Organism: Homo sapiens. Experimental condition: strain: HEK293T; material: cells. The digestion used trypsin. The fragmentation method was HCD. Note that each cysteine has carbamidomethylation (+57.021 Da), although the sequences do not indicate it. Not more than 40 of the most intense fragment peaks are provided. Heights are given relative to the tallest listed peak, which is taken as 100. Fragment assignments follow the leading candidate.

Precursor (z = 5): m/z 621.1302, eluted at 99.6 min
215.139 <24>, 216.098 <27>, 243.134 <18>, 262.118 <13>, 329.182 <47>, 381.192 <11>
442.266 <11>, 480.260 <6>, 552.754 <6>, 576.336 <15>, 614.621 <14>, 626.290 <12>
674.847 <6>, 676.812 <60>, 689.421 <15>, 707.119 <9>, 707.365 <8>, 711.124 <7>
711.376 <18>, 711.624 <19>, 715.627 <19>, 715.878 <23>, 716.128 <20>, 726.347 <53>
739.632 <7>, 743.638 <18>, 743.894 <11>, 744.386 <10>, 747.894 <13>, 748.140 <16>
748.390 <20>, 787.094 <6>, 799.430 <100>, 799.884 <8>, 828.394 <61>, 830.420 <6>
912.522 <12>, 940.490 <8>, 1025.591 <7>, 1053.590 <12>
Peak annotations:
- 576.336: y6
- 689.421: y7 +I
- 243.134: b2 +LE
- 726.347: b6-18
- 748.390: b13-18^2+
- 215.139: a2
Best match: LEEQLMKLEVQATDREENKQIALGTSK
Match confidence: 0.60